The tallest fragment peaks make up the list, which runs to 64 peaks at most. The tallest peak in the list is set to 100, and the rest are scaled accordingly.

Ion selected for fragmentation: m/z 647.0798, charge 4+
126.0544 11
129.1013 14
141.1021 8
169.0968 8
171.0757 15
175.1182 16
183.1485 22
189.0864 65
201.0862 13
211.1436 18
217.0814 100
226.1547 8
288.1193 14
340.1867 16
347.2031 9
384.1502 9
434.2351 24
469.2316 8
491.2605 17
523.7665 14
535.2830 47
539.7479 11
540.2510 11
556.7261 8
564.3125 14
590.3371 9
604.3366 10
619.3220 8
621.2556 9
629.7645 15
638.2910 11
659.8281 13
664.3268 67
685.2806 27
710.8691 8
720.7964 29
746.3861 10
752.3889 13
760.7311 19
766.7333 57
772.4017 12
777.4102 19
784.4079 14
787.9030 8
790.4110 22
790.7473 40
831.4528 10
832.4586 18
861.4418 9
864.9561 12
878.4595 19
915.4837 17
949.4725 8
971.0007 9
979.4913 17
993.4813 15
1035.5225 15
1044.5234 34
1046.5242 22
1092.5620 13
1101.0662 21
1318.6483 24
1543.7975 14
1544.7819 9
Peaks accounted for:
175.1182: y1+
347.2031: y3+
434.2351: y4+
535.2830: y5+
664.3268: y6+
777.4102: y7+
878.4595: y8+
993.4813: y9+
1092.5620: y10+
1318.6483: y12+
659.8281: y12++
1543.7975: y14+
772.4017: y14++
864.9561: y16++
915.4837: y17++
1044.5234: y19++
1101.0662: y20++
766.7333: y21+++
790.4110: y22+++
217.0814: b2+
288.1193: b3+
971.0007: y18-H2O++
1035.5225: y19-H2O++
787.9030: b15-H2O++
189.0864: a2+
141.1021: int(AP-CO)
169.0968: int(AP)
183.1485: int(PL-CO)
201.0862: int(EA)
211.1436: int(PL)
226.1547: int(KP)
340.1867: int(PLE)
469.2316: int(PLEE)
790.7473: y22+++ 13C
Proposed peptide: SEAPLEETGKPKPEVDTLETSATR, 99%
Modifications: none
Theoretical neutral mass: 2584.2868 Da
Mass error: +1.3 ppm
Bonds covered: 17 of 23
Organism: Toxoplasma gondii
Observed mass: 2584.290 Da
Order not fixed by the main ion series: S1-E2, G9-K10, P11-K12, P13-E14, A22-T23

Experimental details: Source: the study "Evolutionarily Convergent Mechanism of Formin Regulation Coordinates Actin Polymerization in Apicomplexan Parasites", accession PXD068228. The sample is from Toxoplasma gondii ME49. Protease for the digest: trypsin. The measurements were made on Orbitrap Eclipse.